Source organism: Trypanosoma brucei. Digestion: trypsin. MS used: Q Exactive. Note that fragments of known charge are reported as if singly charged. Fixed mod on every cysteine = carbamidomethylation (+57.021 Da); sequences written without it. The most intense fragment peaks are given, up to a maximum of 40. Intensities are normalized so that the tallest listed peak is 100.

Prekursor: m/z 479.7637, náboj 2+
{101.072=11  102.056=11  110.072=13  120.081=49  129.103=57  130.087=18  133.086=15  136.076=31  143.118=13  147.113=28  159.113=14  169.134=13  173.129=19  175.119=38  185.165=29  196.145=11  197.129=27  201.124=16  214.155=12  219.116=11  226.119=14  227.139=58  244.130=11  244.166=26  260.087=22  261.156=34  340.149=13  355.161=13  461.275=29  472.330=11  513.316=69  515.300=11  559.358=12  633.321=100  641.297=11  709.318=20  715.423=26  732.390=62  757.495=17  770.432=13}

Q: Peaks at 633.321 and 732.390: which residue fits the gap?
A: It works out to 99.069, which fits valine (V) (residue mass 99.068).

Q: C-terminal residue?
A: K = lysine.

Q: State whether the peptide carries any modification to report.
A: Yes. What should be reported: acetylation on the N-terminus.

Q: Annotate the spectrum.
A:
y1-H2O+ 129.10
y1-NH3+ 130.09
y1+ 147.11
b2+ 227.14
y2-NH3+ 244.13
GDS internal 260.09
y2+ 261.16
y4+ 461.28
y6+ 633.32
y7+ 732.39

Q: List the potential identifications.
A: (+42.01)-AIVGDSLNK
ID confidence: firm